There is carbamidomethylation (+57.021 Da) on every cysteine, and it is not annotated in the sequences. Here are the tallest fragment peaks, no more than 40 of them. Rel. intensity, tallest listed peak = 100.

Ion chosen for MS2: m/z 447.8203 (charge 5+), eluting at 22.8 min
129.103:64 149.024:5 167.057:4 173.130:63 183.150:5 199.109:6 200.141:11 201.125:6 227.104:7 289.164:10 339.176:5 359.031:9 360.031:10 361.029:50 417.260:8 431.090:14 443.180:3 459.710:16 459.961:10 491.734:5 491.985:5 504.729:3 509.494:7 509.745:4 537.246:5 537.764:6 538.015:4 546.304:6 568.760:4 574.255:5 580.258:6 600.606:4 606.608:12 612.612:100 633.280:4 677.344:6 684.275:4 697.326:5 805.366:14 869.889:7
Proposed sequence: SLAKPETDKEQDSEMEKGGR (very high)
Elemental formula: C90H151N27O37S; Calculated monoisotopic mass: 2234.0485 Da; Precursor mass error: +7.4 ppm; Backbone bonds with an ion: 12 of 19
Fragment annotation: 173.13 (a_2), 199.11 (int. PE-CO), 200.14 (int. AK), 201.13 (b_2), 227.10 (int. PE), 289.16 (y_3), 339.18 (y_6++), 417.26 (y_4), 443.18 (int. PETD), 504.73 (y_9++), 537.25 (y_14+++), 546.30 (y_5), 568.76 (y_10++), 580.26 (y_15+++), 612.61 (y_16+++), 633.28 (y_11++), 677.34 (y_6), 697.33 (y_12++), 805.37 (y_14++), 869.89 (y_15++)

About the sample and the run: Species sampled: Homo sapiens. Protease: trypsin. Peptides were fragmented with HCD.